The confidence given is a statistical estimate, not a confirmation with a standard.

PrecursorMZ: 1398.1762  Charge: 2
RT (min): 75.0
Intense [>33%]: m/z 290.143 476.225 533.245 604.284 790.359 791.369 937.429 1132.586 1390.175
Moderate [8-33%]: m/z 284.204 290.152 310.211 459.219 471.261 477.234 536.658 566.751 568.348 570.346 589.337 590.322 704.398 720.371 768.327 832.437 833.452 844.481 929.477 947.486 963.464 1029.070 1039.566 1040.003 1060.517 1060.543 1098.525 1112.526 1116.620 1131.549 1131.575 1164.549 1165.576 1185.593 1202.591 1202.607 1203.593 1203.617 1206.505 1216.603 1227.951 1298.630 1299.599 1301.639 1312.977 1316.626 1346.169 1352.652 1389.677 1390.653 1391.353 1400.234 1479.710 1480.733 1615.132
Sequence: DFTLLELNNAANPAFNLFWAGWDR, high
PTMs: none
Calculated mass: 2794.3503 Da
Explained intensity: 52%
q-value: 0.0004
Neutral mass: 2794.338 Da
Cleavage: one end was not made by the enzyme
Order not fixed by the main ion series: D1-T3, E6-L7, P13-F15, N16-L17, D23-R24
Ions assigned: y2 (290.143); y3 (476.225); y4 (533.245); y5 (604.284); y6 (790.359); y7 (937.429); y9 (1164.549); y12 (1479.710); y21^2+ (1216.603); b4 (477.234); b5 (590.322); b7 (832.437); b9 (1060.543); b10 (1131.575); b11 (1202.607); b12 (1316.626); b4-H2O (459.219); b8-NH3 (929.477); b11-NH3 (1185.593); b12-H2O (1298.630); b12-NH3 (1299.599); precursor-NH3^2+ (1389.677); b11 13C (1203.617); precursor-NH3^2+ 13C (1390.175)

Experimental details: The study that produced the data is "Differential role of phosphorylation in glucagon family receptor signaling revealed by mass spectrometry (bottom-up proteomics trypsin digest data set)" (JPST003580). Material from Homo sapiens was analysed. Recorded for this sample: strain: FreeStyle 293-F; material: cells; treatment: glucagon (1-29); dose: 1 µM; time: 10 min. enzyme=trypsin.